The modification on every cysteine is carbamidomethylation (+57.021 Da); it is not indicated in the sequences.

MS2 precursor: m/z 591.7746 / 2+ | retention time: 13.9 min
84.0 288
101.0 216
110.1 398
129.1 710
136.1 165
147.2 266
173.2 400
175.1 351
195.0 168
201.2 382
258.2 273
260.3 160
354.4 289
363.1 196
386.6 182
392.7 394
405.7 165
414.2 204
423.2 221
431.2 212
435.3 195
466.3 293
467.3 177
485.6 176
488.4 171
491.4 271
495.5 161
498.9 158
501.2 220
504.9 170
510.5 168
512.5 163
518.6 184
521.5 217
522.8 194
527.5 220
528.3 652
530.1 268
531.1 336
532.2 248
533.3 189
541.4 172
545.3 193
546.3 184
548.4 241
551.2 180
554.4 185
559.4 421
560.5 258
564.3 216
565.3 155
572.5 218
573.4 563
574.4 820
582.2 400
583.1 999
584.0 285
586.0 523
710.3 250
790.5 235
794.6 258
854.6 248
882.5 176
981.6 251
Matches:
  GAEAGSSSITM(+15.99)R (98%)
Modified residues: oxidation on M11
Error: -0.0 ppm
Cleavages seen: 6 of 11
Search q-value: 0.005
Protein: V-type proton ATPase subunit a (TGME49_232830, A0A125YQ93)
Residues: 537-548
Organism: Toxoplasma gondii
Ions assigned: 175.1 [y1] | 423.2 [y3] | 710.3 [y6] | 854.6 [y8] | 129.1 [b2] | 258.2 [b3] | 101.0 [a2] | 583.1 [parent-H2O++]

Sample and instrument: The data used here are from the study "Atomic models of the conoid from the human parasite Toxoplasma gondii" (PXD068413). The origin of the sample is Toxoplasma gondii. Digestion enzyme: trypsin. Data acquired on Orbitrap Eclipse. Fragments were measured at unit resolution, so match them within 0.5 m/z.